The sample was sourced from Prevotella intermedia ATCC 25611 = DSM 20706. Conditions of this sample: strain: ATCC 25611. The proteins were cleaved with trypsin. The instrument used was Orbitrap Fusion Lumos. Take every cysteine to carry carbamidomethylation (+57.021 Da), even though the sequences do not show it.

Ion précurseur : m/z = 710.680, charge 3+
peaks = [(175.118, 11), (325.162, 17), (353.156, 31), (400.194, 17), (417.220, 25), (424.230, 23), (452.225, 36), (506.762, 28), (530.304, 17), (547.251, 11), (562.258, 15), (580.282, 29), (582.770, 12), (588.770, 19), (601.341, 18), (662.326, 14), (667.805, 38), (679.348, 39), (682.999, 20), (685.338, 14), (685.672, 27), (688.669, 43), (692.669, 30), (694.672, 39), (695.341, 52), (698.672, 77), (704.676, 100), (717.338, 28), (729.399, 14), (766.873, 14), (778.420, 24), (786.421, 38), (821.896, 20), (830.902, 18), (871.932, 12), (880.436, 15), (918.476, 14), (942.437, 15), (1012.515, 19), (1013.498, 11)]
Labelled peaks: no ion series assigned
Sequence: unidentified